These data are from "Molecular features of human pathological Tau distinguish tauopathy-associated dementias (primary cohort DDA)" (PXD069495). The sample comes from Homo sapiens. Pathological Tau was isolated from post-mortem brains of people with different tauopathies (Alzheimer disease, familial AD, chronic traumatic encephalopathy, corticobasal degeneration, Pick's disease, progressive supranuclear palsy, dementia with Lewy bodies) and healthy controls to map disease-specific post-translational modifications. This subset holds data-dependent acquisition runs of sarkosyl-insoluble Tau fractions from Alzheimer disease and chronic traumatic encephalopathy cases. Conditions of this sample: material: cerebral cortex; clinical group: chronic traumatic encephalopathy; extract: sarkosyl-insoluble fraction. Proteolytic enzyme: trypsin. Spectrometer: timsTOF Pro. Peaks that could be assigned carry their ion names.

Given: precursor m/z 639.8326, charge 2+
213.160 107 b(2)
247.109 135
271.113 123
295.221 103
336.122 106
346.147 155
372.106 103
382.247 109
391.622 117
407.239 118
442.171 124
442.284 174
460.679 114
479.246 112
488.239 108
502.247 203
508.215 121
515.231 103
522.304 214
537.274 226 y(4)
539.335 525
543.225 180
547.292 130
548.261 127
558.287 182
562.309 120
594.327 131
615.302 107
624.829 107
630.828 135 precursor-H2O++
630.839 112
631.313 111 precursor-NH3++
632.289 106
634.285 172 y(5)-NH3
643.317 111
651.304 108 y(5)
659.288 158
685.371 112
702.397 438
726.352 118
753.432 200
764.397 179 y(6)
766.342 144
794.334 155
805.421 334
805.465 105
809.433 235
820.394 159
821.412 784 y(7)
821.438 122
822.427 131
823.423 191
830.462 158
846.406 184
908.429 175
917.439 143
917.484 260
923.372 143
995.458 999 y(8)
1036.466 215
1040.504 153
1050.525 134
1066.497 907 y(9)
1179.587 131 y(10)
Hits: {"VLAC(+71.04)GLNEFNK": "confident, 99%"}
Modifications: propionamide on C4; Molecular formula: C56H91N15O17S; Mass error: +5.3 ppm; Matched intensity: 31%; Cleavages seen: 7 of 10; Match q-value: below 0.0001; From protein: Serine/threonine-protein kinase Nek9 (NEK9, Q8TD19); Location: 553-563; Neutral mass: 1277.651 Da